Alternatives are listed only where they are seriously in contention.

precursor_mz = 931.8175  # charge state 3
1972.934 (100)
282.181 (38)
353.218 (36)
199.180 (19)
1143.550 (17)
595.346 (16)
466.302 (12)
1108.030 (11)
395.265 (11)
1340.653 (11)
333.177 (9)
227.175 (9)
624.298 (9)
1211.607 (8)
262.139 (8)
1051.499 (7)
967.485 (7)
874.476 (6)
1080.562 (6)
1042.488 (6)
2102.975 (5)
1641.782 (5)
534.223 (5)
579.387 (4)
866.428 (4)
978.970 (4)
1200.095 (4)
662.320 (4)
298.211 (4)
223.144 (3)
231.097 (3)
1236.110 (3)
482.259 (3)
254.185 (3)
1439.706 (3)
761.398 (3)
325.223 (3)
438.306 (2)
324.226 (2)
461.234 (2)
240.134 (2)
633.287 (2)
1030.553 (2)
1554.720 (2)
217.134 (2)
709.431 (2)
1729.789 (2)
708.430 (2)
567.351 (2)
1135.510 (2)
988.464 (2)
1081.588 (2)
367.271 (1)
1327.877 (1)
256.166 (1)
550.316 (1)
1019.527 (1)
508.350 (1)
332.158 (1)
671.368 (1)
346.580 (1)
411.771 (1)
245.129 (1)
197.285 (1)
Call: LLPAIALEPFSSDVEMLTNKYQADK
Reliability: 0.99
PTMs: none | Monoisotopic mass: 2792.4306 Da | Backbone bonds with an ion: 19 of 24 | Species: Nitrososphaera viennensis
Interpreted peaks: 199.180 [a2] | 217.134 [internal PF-CO] | 227.175 [b2] | 245.129 [internal PF] | 256.166 [internal AIA] | 262.139 [y2] | 282.181 [internal LPA] | 298.211 [internal IAL] | 324.226 [b3] | 332.158 [internal PFS] | 333.177 [y3] | 353.218 [internal PAIA] | 367.271 [a4] | 395.265 [b4] | 461.234 [y4] | 466.302 [internal PAIAL] | 508.350 [b5] | 579.387 [b6] | 595.346 [internal PAIALE] | 624.298 [y5] | 633.287 [internal PFSSDV] | 662.320 [y11-NH3^2] | 866.428 [y7] | 967.485 [y8] | 1042.488 [y18-H2O^2] | 1051.499 [y18^2] | 1080.562 [y9] | 1108.030 [y19^2] | 1143.550 [y20^2] | 1200.095 [y21^2] | 1211.607 [y10] | 1340.653 [y11] | 1439.706 [y12] | 1554.720 [y13] | 1641.782 [y14] | 1972.934 [y17]

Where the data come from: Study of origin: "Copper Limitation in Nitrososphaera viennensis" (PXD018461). Origin (species): Nitrososphaera viennensis EN76. The sample: strain: EN76; material: cells; treatment: copper limitation (TETA chelator); time: 13 days; extract: TRIzol protein extract. Peptides were generated by digestion with trypsin. Tandem mass spectra were obtained on Q Exactive Plus. Multiply charged fragments may be listed at their singly charged m/z, since the data were charge-deconvoluted.